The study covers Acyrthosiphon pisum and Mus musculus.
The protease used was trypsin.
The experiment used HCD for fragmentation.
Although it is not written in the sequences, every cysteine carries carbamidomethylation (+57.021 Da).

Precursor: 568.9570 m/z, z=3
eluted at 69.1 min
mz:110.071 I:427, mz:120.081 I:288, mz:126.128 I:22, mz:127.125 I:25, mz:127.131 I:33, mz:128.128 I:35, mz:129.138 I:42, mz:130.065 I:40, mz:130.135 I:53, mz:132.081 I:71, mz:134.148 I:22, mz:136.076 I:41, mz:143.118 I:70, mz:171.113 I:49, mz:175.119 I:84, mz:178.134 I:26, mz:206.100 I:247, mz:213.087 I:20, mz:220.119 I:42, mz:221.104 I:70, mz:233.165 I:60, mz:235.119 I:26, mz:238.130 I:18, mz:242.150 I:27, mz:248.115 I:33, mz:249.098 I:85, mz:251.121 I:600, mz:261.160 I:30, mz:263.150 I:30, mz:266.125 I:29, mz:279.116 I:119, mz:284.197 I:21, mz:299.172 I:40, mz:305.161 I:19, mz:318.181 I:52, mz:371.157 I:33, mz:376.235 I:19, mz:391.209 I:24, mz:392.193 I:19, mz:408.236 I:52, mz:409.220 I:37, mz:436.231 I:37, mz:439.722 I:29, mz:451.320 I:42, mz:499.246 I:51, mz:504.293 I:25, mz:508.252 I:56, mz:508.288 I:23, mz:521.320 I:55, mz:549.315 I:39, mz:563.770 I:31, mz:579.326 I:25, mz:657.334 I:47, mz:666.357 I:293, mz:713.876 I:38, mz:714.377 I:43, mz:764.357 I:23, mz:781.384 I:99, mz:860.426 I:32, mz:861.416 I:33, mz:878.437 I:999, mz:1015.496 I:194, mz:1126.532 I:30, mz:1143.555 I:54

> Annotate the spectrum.
110.07 is immonium H, 120.08 is immonium F, 143.12 is internal LG-CO, 171.11 is internal LG, 175.12 is y(1), 213.09 is internal PD, 233.17 is internal FL-CO, 235.12 is internal HP, 238.13 is internal QH-CO, 242.15 is internal IQ, 251.12 is a(2), 261.16 is internal FL, 266.13 is internal QH, 279.12 is b(2), 284.20 is internal LGI, 299.17 is internal GIQ, 305.16 is y(2)-NH3, 318.18 is internal FLG, 371.16 is internal PDSA, 391.21 is y(3)-H2O, 409.22 is y(3), 436.23 is internal GIQH, 439.72 is y(8)²⁺, 499.25 is y(9)-H2O²⁺, 508.25 is y(9)²⁺, 508.29 is y(4), 563.77 is b(10)²⁺, 579.33 is y(5), 657.33 is y(12)²⁺, 666.36 is y(6), 713.88 is y(13)²⁺, 714.38 is y(13)²⁺ 13C, 764.36 is y(7)-NH3, 781.38 is y(7), 860.43 is y(8)-H2O, 861.42 is y(8)-NH3, 878.44 is y(8), 1015.50 is y(9), 1126.53 is b(10), 1143.56 is y(10)

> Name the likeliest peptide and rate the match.
1) MFLGIQHPDSAVSFR (99%)

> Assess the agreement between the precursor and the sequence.
theoretical_mz=568.9557; error=+2.2 ppm.

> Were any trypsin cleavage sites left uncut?
Zero missed sites.

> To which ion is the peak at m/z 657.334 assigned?
m/z 657.334 = y(12)²⁺; the last 12 residues (GIQHPDSAVSFR), charge 2+.